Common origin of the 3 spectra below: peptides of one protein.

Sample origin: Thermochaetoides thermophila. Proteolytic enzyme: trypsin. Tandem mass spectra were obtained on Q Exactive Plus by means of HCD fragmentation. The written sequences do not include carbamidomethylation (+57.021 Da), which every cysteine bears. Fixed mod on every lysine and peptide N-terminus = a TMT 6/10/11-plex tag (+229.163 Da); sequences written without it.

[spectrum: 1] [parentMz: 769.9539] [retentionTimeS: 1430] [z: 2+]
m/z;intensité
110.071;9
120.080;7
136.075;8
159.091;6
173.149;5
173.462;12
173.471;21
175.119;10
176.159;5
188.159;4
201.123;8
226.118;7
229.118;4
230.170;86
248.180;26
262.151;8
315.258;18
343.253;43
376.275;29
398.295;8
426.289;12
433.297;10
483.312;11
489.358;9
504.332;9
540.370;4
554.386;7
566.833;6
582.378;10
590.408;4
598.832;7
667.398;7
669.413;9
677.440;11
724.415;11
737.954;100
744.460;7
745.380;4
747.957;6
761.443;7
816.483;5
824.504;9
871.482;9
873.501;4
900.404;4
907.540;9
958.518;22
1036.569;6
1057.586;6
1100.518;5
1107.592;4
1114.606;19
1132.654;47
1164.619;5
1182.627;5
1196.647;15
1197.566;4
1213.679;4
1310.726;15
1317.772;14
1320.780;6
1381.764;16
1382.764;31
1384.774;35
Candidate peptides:
1. LPQM[Oxidation]FSTIK	very strong
Fragment assignments: Imm-F = 120.080 | tag ion = 230.170 | a1 = 315.258 | b1 = 343.253 | y1 = 376.275 | y2 = 489.358 | a3 = 540.370 | y8-CH4SO++ = 566.833 | y3 = 590.408 | y8++ = 598.832 | y4 = 677.440 | precursor-CH4SO++ = 737.954 | precursor-NH3++ = 761.443 | y5 = 824.504 | y6-CH4SO = 907.540 | y8-CH4SO = 1132.654 | y8 = 1196.647

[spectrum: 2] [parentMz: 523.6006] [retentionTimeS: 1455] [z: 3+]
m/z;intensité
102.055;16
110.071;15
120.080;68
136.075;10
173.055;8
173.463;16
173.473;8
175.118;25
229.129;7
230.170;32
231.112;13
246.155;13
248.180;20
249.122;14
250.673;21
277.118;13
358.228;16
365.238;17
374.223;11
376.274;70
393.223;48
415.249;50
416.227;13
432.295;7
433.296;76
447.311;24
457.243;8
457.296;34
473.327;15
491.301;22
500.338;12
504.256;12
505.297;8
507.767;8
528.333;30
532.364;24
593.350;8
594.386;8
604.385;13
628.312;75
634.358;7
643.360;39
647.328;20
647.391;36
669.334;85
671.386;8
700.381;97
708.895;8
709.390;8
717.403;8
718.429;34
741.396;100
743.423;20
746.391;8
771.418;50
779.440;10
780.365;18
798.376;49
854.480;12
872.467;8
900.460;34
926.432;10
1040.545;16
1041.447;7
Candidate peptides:
1. QGIDGAEFEFAR	very strong
Fragment assignments: Imm-E = 102.055 | Imm-F = 120.080 | int DG = 173.055 | y1 = 175.118 | y2-NH3 = 229.129 | tag ion = 230.170 | y2 = 246.155 | int EF-CO = 249.122 | int EF = 277.118 | b1 = 358.228 | y3 = 393.223 | b2 = 415.249 | a3 = 500.338 | y4-H2O = 504.256 | b3 = 528.333 | b4 = 643.360 | y5 = 669.334 | b5 = 700.381 | a6 = 743.423 | b6 = 771.418 | y6-H2O = 780.365 | y6 = 798.376 | a7 = 872.467 | b7 = 900.460 | y8 = 926.432

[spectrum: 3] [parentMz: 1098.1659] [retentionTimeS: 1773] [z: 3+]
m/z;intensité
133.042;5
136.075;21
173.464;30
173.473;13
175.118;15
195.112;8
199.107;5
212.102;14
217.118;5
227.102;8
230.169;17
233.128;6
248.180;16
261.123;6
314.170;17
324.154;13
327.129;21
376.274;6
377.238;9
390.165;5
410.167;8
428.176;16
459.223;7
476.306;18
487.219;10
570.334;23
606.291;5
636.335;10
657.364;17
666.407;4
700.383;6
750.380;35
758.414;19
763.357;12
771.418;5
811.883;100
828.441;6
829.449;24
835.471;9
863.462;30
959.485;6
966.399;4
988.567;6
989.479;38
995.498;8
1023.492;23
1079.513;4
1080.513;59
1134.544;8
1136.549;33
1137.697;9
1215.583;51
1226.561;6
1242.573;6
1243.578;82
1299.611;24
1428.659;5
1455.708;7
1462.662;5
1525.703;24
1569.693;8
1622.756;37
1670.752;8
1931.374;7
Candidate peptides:
1. FVCNLCGYPNDTPPEYFCATSPQGIR	very strong
Fragment assignments: Imm-C(cam) = 133.042 | Imm-Y = 136.075 | y1 = 175.118 | int PP = 195.112 | int TP = 199.107 | int PN = 212.102 | int PE = 227.102 | tag ion = 230.169 | int YP-CO = 233.128 | int YP = 261.123 | int PPE = 324.154 | int PND = 327.129 | b1 = 377.238 | int PEY = 390.165 | int PNDT = 428.176 | b2 = 476.306 | int PPEY = 487.219 | y5 = 570.334 | b3 = 636.335 | y6 = 657.364 | b4 = 750.380 | y7 = 758.414 | y13++ = 763.357 | y14++ = 811.883 | y8 = 829.449 | a5 = 835.471 | b5 = 863.462 | y9 = 989.479 | a6 = 995.498 | b6 = 1023.492 | b7 = 1080.513 | y10 = 1136.549 | a8 = 1215.583 | b8-NH3 = 1226.561 | b8 = 1243.578 | y11 = 1299.611 | y12 = 1428.659 | y13 = 1525.703 | b11 = 1569.693 | y14 = 1622.756 | b12 = 1670.752

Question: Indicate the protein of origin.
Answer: Putative ER to golgi transport protein (CTHT_0017030, G0S2F3, Chaetomium thermophilum).

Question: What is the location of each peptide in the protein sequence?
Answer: FVCNLCGYPNDTPPEYFCATSPQGIR (292-317), LPQMFSTIK (461-469), QGIDGAEFEFAR (925-936).

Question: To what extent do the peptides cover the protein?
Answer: Coverage 5% (47/992 residues).